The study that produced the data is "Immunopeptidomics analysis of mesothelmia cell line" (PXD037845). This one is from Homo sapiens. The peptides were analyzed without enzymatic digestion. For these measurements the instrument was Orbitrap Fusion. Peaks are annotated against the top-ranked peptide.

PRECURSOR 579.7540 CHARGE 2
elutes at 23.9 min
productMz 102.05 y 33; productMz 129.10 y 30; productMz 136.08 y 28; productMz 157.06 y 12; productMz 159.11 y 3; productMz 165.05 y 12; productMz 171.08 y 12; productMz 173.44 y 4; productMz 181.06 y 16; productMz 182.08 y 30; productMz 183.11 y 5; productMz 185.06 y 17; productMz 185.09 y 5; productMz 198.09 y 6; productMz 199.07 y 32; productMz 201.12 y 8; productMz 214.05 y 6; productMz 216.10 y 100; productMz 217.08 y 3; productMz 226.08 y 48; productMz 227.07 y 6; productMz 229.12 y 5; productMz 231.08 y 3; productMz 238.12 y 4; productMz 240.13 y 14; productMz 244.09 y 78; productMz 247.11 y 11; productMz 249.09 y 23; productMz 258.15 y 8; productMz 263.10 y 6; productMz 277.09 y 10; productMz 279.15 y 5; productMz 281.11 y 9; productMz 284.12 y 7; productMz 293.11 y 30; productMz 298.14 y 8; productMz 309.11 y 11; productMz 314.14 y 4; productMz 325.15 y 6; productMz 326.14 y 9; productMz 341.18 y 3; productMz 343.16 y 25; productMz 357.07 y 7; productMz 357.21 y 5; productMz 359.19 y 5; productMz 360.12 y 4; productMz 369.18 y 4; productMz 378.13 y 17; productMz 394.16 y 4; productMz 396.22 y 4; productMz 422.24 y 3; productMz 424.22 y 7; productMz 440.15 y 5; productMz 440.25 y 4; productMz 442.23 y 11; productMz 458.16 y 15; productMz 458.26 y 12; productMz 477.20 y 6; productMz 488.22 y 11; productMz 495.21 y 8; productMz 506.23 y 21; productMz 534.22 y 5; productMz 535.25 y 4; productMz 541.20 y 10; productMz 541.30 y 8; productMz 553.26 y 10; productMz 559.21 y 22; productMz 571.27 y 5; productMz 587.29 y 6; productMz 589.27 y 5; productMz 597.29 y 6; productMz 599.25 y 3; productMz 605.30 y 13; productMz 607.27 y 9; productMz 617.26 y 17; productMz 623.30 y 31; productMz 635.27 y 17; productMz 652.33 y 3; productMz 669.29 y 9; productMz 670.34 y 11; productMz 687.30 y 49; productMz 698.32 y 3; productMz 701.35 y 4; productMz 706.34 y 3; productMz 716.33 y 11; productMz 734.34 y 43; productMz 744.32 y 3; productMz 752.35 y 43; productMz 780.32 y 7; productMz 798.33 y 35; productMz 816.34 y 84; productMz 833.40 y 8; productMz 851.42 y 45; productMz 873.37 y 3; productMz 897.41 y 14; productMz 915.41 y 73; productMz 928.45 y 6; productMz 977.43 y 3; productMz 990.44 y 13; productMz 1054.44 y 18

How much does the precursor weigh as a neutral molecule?
1157.493 Da, the result of (m/z minus 1.00728) times 2.

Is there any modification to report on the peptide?
Yep: oxidation on M7.

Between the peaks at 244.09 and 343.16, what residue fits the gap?
Observed difference: 99.07. Matching residue: valine (V). Residue mass: 99.07.

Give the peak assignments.
- y1 +Y, 182.08
- y3 +M(ox)E, 458.16
- y4 +T, 559.21
- y5 +K, 687.30
- y6 +E, 816.34
- y7 +V, 915.41
- b2 +NE, 244.09
- b3 +V, 343.16
- b6 +EKT, 701.35
- b8 +M(ox)E, 977.43
- y2-H2O, 293.11
- y3-CH4SO, 394.16
- y3-H2O, 440.15
- y4-CH4SO, 495.21
- y4-H2O, 541.20
- y5-CH4SO, 623.30
- y5-H2O, 669.29
- y6-CH4SO, 752.35
- y6-H2O, 798.33
- y7-CH4SO, 851.42
- y7-H2O, 897.41
- b2-H2O, 226.08
- b2-NH3, 227.07
- b3-H2O, 325.15
- b3-NH3, 326.14
- a2, 216.10
- int(EV-CO), 201.12
- int(EV), 229.12
- int(TM(ox)-H2O), 231.08
- int(EK-H2O), 240.13
- int(TM(ox)), 249.09
- int(EK), 258.15
- int(M(ox)E), 277.09
- int(EKT-H2O), 341.18
- int(VEK), 357.21
- int(EKT), 359.19
- int(TM(ox)E-H2O), 360.12
- int(TM(ox)E), 378.13
- int(VEKT), 458.26
- int(EKTM(ox)), 506.23
- Imm-E, 102.05
- Imm-Y, 136.08

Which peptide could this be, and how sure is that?
NEVEKTM(ox)EY (near certain, 99%)

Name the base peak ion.
m/z 216.10 is identified as a2, representing the first 2 residues (NE), charge 1+, minus CO.

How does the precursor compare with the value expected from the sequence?
By calculation the m/z is 579.7528, which means an error of +2.1 ppm.

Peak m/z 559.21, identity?
Peak m/z 559.21 -> y4: the last 4 residues (TMEY), charge 1+.